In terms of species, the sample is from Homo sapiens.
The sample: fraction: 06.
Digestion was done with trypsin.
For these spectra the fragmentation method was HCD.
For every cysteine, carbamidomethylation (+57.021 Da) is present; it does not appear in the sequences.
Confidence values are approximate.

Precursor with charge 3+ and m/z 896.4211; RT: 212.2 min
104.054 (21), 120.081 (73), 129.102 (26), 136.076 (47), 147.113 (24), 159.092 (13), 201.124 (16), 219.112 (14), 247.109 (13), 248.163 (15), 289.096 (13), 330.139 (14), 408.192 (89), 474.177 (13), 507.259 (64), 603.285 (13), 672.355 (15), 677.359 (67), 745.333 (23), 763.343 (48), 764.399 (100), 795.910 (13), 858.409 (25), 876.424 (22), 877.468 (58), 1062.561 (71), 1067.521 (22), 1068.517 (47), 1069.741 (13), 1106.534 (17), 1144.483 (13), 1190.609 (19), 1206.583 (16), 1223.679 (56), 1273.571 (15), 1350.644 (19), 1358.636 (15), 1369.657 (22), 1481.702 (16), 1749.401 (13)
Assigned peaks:
y(1)+ +K 147.11
y(2)+ +T 248.16
y(3)+ +C 408.19
y(4)+ +V 507.26
y(6)+ +GI 677.36
y(7)+ +S 764.40
y(8)+ +L 877.47
y(10)+ +GQ 1062.56
y(11)+ +Q 1190.61
y(12)+ +C 1350.64
y(13)+ +M 1481.70
b(7)+ 763.34
b(8)+ +I 876.42
y(1)-H2O+ 129.10
b(7)-H2O+ 745.33
b(8)-H2O+ 858.41
int(TV) 201.12
int(CQ) 289.10
int(SNQ) 330.14
int(CQGQ) 474.18
imm. M 104.05
imm. F 120.08
Candidate: TGPCFTVISNQMCQGQLSGIVCTK at M+1 85%
Modified residues: only the fixed ones
Chemical formula: C111H184N32O37S4
Calculated monoisotopic mass: 2685.2383 Da
Measured neutral mass: 2686.241 Da (M+1 peak)
Order not shown by the fragments: T1-V7, S9-Q11, G15-Q16, G19-I20